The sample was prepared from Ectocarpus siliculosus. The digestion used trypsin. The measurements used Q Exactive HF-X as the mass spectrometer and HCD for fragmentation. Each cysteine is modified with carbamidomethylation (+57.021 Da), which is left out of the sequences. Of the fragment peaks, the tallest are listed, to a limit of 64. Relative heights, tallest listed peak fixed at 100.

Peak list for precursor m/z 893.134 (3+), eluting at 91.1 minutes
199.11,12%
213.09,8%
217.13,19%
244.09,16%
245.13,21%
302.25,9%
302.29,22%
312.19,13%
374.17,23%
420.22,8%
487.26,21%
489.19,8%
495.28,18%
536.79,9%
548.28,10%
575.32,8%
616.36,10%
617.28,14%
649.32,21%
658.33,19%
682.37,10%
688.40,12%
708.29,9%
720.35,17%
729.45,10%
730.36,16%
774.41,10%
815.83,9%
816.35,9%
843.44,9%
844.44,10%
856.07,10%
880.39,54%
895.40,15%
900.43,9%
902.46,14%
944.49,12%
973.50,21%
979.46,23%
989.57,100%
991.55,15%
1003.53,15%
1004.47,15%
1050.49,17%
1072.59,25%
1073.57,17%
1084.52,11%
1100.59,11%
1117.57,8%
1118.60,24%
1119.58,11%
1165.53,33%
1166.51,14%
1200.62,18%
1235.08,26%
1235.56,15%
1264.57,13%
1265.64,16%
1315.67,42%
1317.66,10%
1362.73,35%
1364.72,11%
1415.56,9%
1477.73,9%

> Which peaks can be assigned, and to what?
  989.57 y8
  1315.67 b12
  1362.73 y11
  1072.59 b10
  1118.60 y9
  374.17 int(PFE)
  973.50 b9
  245.13 int(PF)
  487.26 b9++
  649.32 b12-H2O++
  658.33 b12++
  217.13 int(PF-CO)
  1200.62 b11
  495.28 y8++
  244.09 int(QD)
  902.46 b8
  312.19 b3
  199.11 b2
  1100.59 y9-H2O
  844.44 y14-NH3++
  774.41 b7
  729.45 y6
  616.36 y5
  536.79 b10++
  489.19 int(DPFE)
  213.09 int(PD)

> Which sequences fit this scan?
TPLPDHIQAVQDPFEPYLQDIIK, probability 0.99
Probable co-eluting peptide: AGYRDGFGASGSCEVDAVCATQSGTR (3+), giving y4 420.22, y5 548.28, y8 880.39, b9 895.40, y9 979.46, y11 1165.53, b14 1415.56